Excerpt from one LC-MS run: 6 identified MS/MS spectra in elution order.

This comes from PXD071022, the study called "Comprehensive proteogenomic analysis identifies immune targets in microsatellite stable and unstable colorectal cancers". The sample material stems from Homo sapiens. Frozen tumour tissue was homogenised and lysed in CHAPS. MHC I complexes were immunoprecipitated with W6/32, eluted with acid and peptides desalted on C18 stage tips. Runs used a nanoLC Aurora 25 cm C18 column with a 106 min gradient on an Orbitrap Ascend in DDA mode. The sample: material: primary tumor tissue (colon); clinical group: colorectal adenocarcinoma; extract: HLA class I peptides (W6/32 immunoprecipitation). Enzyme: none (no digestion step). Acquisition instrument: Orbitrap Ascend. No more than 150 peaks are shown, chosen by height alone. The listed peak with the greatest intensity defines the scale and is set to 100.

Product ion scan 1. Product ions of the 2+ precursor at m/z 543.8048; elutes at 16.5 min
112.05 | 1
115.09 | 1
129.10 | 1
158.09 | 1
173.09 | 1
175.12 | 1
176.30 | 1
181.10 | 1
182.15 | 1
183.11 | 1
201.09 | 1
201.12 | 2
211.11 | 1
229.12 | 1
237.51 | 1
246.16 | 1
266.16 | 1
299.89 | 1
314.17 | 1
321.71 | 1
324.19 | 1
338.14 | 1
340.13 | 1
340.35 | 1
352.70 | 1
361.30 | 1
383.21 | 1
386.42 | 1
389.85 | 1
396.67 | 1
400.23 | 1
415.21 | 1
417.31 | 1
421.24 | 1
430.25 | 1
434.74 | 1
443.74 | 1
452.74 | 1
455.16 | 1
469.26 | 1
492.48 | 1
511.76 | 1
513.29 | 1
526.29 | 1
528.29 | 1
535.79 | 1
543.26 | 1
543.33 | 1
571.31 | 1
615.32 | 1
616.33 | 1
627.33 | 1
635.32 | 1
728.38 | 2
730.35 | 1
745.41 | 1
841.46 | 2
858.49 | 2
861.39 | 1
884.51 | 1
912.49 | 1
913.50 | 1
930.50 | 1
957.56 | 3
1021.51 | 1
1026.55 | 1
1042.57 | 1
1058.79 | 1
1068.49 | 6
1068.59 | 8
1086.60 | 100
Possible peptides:
* EVLTNQRAR (prob. 90%)
Bonds covered: 5 of 8
Neutral mass: 1085.595 Da
Order not fixed by the main ion series: T4-R7
Annotation:
158.09	y1-NH3
175.12	y1
201.12	a2
211.11	b2-H2O
229.12	b2
246.16	y2
314.17	y5-NH3^2
324.19	b3-H2O
421.24	b7^2
513.29	y4-NH3
627.33	y5-NH3
728.38	y6-NH3
745.41	y6
841.46	b7
858.49	y7
912.49	b8
913.50	b8 isotope
957.56	y8
1086.60	precursor

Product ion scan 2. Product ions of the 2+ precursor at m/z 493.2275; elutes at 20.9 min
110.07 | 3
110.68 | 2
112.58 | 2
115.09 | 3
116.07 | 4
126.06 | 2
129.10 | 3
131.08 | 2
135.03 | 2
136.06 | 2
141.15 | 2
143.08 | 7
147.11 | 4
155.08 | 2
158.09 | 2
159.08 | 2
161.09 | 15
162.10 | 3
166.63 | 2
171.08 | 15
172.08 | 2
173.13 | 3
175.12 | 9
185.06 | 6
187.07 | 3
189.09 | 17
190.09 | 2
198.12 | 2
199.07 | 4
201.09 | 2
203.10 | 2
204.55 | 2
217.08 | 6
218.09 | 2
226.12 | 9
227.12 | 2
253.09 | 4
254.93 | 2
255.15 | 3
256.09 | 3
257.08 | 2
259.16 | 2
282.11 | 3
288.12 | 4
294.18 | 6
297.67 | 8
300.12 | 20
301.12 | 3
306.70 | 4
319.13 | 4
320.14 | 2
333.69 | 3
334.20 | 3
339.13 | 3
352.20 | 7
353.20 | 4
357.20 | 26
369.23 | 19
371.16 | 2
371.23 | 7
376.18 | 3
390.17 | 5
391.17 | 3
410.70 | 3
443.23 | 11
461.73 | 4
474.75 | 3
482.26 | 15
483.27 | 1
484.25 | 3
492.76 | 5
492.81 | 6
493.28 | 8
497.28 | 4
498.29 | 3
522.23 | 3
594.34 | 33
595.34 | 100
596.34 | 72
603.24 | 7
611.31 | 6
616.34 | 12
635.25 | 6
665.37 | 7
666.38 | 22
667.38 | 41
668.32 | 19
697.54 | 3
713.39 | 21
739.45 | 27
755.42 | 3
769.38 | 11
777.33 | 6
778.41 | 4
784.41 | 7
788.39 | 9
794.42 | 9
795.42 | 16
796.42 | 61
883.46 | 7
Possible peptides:
* ESTGESTFK (prob. 90%)
Bonds covered: 6 of 8
Neutral mass: 984.440 Da
Order not fixed by the main ion series: E1-S2, S6-T7
Annotation:
129.10	y1-H2O
147.11	y1
189.09	a2
190.09	a2 isotope
199.07	b2-H2O
217.08	b2
218.09	b2 isotope
294.18	y2
300.12	b3-H2O
301.12	b3-H2O isotope
376.18	y7-H2O^2
482.26	y4
483.27	y4 isotope
611.31	y5
668.32	y6
769.38	y7
Probable second peptide in the scan: TSEAPQPPR [z=2] - y1 175.12, y3 369.23, y4 497.28, y5 594.34, y6 665.37, y7 794.42

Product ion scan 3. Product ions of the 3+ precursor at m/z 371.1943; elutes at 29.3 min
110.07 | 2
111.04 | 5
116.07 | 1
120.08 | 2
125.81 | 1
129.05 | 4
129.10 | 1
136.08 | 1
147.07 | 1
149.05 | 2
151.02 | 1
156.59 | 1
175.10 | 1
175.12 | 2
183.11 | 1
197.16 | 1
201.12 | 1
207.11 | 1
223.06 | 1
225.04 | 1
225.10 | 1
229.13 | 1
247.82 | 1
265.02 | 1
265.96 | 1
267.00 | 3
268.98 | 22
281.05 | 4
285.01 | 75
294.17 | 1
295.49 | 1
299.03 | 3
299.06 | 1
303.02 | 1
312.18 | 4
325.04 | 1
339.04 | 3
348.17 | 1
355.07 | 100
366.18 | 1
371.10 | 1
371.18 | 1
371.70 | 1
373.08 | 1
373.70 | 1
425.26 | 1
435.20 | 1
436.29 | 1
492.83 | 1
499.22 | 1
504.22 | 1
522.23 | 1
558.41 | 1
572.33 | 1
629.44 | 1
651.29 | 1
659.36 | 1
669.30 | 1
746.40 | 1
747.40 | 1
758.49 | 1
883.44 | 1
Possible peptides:
* EVHSSFIHR (prob. 90%)
Bonds covered: 7 of 8
Neutral mass: 1110.561 Da
Order not fixed by the main ion series: E1-V2
Annotation:
110.07	immonium H
120.08	immonium F
156.59	y2^2
175.12	y1
201.12	a2
294.17	y2-H2O
312.18	y2
348.17	b3-H2O
366.18	b3
373.70	y6^2
425.26	y3
435.20	b4-H2O
522.23	b5-H2O
572.33	y4
659.36	y5
669.30	b6-H2O
746.40	y6
747.40	y6 isotope
883.44	y7

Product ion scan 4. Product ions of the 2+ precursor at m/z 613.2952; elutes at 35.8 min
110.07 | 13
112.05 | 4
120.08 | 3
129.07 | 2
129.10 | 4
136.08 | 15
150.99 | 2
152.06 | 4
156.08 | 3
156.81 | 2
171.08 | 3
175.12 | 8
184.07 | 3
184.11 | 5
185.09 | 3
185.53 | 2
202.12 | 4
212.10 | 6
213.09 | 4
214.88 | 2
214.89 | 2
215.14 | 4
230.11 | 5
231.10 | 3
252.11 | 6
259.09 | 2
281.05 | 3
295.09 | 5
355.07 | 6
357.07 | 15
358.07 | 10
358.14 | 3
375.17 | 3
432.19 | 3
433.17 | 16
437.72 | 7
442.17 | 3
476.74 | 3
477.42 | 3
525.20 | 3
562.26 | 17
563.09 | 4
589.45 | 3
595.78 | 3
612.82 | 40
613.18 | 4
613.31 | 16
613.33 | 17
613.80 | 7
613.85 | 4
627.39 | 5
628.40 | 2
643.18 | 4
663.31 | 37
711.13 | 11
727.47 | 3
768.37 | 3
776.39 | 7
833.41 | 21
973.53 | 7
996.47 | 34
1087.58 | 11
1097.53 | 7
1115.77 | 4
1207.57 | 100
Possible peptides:
* QTYGLTGSQDR (prob. 99%)
Bonds covered: 7 of 10
Neutral mass: 1224.576 Da
Order not fixed by the main ion series: G7-D10
Annotation:
136.08	immonium Y
175.12	y1
202.12	a2
212.10	b2-H2O
213.09	b2-NH3
215.14	int LT
230.11	b2
375.17	b3-H2O
432.19	b4-H2O
433.17	b4-NH3
562.26	y5
663.31	y6
776.39	y7
833.41	y8
996.47	y9
1097.53	y10

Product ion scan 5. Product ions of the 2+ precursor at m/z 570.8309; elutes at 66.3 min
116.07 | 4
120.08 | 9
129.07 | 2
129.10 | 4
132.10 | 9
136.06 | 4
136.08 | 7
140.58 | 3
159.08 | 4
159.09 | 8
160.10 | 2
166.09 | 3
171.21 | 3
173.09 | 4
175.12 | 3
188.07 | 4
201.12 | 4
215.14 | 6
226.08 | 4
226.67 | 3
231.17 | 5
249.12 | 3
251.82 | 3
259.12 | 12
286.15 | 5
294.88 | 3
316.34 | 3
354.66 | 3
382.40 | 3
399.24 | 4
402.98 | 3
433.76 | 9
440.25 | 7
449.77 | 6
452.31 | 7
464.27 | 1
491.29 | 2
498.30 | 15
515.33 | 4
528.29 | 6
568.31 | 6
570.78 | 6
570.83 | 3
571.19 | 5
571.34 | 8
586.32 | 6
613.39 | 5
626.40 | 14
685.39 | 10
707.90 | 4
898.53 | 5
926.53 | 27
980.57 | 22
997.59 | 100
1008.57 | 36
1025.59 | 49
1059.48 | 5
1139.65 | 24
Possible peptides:
* RELVKNWVP (prob. 99%)
Bonds covered: 6 of 8
Neutral mass: 1139.647 Da
Order not fixed by the main ion series: R1-E2, N6-W7
Annotation:
116.07	y1
159.09	immonium W
160.10	immonium W isotope
215.14	y2
286.15	b2
399.24	b3
498.30	b4
528.29	int VKNW
570.83	precursor^2
626.40	b5
898.53	a7
926.53	b7
997.59	a8
1008.57	b8-NH3
1025.59	b8

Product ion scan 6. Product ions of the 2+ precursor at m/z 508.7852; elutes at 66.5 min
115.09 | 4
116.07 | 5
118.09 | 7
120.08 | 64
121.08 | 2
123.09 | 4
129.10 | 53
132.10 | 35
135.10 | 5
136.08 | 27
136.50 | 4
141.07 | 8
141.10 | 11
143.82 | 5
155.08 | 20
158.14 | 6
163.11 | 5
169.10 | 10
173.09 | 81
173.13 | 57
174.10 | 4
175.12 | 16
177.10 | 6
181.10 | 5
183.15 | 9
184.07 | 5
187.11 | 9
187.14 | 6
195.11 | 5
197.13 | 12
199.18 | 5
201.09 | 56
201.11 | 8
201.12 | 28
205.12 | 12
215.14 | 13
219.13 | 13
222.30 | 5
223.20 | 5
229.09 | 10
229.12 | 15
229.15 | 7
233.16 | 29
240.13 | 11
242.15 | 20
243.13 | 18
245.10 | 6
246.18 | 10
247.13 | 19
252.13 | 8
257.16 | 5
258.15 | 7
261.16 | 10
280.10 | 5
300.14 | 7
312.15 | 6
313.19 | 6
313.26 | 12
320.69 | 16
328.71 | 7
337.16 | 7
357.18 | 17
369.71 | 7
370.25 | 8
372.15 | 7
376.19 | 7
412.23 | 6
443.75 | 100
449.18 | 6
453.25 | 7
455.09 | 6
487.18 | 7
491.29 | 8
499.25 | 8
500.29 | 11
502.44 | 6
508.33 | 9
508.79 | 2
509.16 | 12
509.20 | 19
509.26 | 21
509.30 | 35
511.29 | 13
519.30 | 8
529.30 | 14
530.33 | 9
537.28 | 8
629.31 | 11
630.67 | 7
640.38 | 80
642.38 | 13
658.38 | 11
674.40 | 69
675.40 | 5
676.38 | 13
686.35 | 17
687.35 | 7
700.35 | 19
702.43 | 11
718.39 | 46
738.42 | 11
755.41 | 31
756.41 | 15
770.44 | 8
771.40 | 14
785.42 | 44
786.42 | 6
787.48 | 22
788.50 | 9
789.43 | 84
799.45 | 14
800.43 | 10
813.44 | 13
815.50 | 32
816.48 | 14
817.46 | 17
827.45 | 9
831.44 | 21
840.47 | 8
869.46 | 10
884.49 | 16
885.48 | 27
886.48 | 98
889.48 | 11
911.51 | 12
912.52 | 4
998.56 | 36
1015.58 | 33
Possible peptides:
* KEATVIQDL (prob. 90%)
Bonds covered: 5 of 8
Neutral mass: 1015.556 Da
Order not fixed by the main ion series: K1-E2, A3-V5
Annotation:
132.10	y1
229.12	y2-H2O
240.13	b2-H2O
247.13	y2
258.15	b2
312.15	b3-NH3
357.18	y3-H2O
511.29	b5-H2O
529.30	b5
642.38	b6
770.44	b7